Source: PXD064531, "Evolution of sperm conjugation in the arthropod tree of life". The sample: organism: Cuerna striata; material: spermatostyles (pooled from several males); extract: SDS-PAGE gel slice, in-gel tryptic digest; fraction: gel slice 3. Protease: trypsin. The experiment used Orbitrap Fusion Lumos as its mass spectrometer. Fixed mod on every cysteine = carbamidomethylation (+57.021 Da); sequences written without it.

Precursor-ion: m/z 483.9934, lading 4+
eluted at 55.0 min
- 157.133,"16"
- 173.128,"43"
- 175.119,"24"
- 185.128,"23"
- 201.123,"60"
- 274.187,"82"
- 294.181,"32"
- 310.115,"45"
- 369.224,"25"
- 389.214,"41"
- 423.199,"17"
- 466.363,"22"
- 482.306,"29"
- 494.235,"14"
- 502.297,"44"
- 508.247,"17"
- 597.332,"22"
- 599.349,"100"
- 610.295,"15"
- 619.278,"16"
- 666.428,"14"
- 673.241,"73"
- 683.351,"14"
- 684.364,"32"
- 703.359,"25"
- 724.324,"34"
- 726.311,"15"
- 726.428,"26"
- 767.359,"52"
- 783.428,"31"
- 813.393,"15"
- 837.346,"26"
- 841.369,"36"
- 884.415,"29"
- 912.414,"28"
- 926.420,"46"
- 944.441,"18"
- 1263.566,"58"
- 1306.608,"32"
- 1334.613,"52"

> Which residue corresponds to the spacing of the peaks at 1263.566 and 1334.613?
The observed gap, 71.047, agrees with the residue mass of alanine (A), 71.037.

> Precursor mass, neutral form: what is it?
The expression (m/z − 1.00728) × 4 evaluates to 1931.944 Da.

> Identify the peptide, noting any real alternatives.
GDHLAGEEGRPSGAPLDVR
Probability correct: 0.99
Not ruled out: nothing close

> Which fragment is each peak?
y1 175.119
y2 274.187
b3 310.115
y3 389.214
b4 423.199
b5 494.235
y4 502.297
y5 599.349
b13 1263.566
a14 1306.608
b14 1334.613

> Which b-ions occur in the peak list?
b3, b4, b5, b13 and b14.

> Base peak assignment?
The peak at m/z 599.349 is the ion y5, which here means the last 5 residues (PLDVR), charge 1+.

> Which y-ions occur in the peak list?
y1, y2, y3, y4 and y5.